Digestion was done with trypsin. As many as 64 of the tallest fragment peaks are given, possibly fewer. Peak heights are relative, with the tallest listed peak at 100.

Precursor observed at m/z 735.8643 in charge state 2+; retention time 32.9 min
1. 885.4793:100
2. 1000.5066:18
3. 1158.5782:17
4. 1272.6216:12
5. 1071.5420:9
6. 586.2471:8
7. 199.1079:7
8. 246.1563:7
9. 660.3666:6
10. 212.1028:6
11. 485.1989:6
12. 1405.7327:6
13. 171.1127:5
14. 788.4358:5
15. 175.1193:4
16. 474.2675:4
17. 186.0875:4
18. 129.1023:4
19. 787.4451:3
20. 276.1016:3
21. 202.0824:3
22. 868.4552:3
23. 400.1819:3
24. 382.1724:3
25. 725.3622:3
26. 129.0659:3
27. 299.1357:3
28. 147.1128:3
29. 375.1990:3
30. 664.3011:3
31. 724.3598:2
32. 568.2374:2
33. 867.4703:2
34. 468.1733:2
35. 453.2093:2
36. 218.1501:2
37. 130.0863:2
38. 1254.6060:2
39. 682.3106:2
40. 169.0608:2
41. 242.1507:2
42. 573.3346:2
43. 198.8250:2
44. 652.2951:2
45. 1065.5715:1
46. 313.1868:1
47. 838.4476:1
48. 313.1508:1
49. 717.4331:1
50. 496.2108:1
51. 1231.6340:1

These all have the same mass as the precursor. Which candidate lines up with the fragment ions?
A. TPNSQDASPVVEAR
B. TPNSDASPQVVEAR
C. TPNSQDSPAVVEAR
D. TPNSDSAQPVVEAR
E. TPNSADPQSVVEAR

It is E, TPNSADPQSVVEAR. Looking at matched b and y ions, we get 11 for A, 13 for B, 11 for C, 11 for D and 15 for E.

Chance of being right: 99%
Peak annotations: y8 = 885.4793; y9 = 1000.5066; y11 = 1158.5782; y12 = 1272.6216; y10 = 1071.5420; b6 = 586.2471; b2 = 199.1079; y2 = 246.1563; y6 = 660.3666; int PN = 212.1028; int PNSAD = 485.1989; a2 = 171.1127; y1 = 175.1193; y4 = 474.2675; int NS = 202.0824; y8-NH3 = 868.4552; b4 = 400.1819; b4-H2O = 382.1724; int PNS = 299.1357; y3 = 375.1990; b6-H2O = 568.2374; y8-H2O = 867.4703; b5-H2O = 453.2093; y12-H2O = 1254.6060; y5 = 573.3346; b3 = 313.1508